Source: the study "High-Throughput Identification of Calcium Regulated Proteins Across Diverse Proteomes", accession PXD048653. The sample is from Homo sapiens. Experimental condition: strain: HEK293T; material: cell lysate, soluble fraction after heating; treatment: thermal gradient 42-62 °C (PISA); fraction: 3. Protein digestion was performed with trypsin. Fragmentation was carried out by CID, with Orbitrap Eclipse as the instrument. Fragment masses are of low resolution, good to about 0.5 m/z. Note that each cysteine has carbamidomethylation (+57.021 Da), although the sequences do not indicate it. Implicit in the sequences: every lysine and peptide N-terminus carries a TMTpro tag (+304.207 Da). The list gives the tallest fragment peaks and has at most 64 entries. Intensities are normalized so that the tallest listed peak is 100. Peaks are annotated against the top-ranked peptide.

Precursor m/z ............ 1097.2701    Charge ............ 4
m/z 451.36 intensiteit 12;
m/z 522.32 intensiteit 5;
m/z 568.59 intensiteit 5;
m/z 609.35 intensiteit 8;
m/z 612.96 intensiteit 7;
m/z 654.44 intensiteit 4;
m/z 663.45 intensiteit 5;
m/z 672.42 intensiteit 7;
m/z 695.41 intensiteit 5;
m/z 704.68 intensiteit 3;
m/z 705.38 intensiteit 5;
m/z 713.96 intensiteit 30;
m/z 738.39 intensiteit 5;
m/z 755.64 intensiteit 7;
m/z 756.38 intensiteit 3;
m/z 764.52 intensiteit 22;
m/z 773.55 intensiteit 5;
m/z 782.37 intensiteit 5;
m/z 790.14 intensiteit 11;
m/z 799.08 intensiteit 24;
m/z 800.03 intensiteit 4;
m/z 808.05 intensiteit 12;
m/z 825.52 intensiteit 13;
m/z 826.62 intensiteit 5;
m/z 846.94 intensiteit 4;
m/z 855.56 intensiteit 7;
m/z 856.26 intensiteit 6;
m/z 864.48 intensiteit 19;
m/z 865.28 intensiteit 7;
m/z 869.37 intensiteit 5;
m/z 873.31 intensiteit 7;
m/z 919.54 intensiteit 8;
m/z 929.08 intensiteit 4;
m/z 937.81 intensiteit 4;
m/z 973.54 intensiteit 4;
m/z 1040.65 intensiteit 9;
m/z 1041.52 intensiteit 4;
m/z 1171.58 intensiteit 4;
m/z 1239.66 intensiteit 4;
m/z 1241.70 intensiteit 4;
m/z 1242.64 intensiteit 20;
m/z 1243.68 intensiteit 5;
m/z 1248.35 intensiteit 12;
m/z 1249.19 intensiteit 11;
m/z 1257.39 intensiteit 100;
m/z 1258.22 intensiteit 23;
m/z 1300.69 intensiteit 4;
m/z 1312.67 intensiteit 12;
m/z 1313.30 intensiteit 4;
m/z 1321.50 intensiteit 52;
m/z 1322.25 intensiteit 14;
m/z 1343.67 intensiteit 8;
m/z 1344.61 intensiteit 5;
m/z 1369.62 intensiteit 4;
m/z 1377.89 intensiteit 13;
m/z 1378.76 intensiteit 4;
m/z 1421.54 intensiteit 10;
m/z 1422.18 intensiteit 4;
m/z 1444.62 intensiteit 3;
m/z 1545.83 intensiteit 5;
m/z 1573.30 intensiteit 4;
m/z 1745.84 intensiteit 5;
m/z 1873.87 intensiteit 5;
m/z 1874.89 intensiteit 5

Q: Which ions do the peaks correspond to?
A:
ion	m/z
y1	451.36
y2	522.32
y3	609.35
b3	695.41
b11-H2O++	713.96
y4	738.39
b4-H2O or b12-H2O++	764.52
b4	782.37
y5	825.52
y5 13C	826.62
b5	869.37
y16++	973.54
y7	1040.65
y7 13C	1041.52
b8	1171.58
y9	1241.70
b9	1242.64
b9 13C	1243.68
y21-H2O++	1248.35
y21++	1257.39
y22++ or b22++	1321.50
b10	1343.67
b10 13C	1344.61
y23++	1377.89
y24++	1421.54
b11	1444.62
b12	1545.83
b14	1745.84
b15	1873.87
b15 13C	1874.89

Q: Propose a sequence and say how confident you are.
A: {"TCESSNTSATTTSIQPNLENSNSSSELNSSQSESAK": "99%"}